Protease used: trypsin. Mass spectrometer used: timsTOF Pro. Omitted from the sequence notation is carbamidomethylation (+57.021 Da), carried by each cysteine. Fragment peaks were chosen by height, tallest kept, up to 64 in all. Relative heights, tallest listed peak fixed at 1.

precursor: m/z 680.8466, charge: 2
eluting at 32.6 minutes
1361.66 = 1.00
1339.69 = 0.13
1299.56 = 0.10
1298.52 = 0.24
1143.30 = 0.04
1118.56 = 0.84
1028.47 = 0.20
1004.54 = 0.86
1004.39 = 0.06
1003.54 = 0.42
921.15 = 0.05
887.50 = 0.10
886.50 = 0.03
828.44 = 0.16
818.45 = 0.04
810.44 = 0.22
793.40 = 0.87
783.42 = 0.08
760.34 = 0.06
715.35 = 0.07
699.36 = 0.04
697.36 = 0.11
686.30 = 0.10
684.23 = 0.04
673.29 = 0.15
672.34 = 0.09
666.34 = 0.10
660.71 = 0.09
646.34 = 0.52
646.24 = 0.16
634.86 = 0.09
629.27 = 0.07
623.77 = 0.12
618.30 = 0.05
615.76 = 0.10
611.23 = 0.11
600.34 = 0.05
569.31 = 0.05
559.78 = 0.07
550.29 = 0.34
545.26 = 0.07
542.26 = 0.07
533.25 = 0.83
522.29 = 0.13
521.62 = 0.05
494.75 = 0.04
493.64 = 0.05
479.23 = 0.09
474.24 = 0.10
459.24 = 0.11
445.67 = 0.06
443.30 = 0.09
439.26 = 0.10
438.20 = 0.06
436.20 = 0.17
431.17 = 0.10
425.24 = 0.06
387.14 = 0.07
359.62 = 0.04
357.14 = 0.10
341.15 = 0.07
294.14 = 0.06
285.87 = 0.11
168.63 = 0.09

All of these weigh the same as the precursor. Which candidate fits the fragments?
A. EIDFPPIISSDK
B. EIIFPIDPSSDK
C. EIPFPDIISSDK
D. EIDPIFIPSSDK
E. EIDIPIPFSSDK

D fits best.

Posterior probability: 0.99
Identified fragments: y(4) (436.20); y(5) (533.25); y(6) (646.34); y(7) (793.40); y(9) (1003.54); y(10) (1118.56); y(10)^2 (559.78); b(6) (715.35); b(7) (828.44); b(5)-H2O (550.29); b(6)-H2O (697.36); b(7)-H2O (810.44)